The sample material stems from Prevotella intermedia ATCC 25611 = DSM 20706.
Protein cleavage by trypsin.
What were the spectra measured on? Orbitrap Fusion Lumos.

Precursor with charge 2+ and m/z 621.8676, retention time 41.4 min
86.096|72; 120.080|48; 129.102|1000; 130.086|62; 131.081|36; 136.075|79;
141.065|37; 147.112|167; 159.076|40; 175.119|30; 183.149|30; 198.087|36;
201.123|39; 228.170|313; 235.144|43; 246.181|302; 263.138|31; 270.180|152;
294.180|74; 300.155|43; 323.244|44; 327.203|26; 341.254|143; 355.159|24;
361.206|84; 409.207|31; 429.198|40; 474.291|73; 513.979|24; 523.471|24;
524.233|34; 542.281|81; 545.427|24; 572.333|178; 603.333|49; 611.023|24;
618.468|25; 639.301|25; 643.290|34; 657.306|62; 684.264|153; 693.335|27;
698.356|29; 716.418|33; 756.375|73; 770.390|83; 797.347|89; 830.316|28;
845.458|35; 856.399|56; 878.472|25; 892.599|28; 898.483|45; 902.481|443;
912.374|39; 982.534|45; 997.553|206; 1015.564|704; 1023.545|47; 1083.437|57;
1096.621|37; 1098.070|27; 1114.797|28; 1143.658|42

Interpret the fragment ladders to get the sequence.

The precursor has m/z 621.8676 and charge 2+, which gives a neutral mass of 1241.721 Da.

y ladder from the C-terminus, baseline water + proton = 19.018:
y1 147.112: +128.094 = K
y2 246.181: +99.069 = V
y3 361.206: +115.025 = D
y4 474.291: +113.085 = L/I
y5 603.333: +129.042 = E
y6 716.418: +113.085 = L/I
y7 845.458: +129.040 = E
y8 902.481: +57.023 = G
y9 1015.564: +113.083 = L/I
y10 1143.658: +128.094 = K
From the end of the y ladder to the whole peptide (MH+): 99.07 = V

For the b series, read from the N-terminus and start from a proton (1.007):
b2 228.170: +227.163 = tentatively K + V, order unknown
b3 341.254: +113.084 = L/I
b(n) 997.553: +656.299 = unidentified residues
b(n) 1096.621: +99.068 = V
From the final b ion to the full peptide (MH+, water subtracted): 128.10 = K

So the match is VKIGELEIDVK, and its mass works out to 1241.723 Da. These steps cannot tell L from I.

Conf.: 99%
Fragment ions:
129.102,y1-H2O
1015.564,y9
902.481,y8
228.170,b2
246.181,y2
997.553,b9
572.333,y10^2
147.112,y1
341.254,b3
361.206,y3
474.291,y4
86.096,immonium L/I
130.086,y1-NH3
603.333,y5
323.244,b3-H2O
300.155,int. IGE
1143.658,y10
429.198,int. GELE
1096.621,b10
845.458,y7
716.418,y6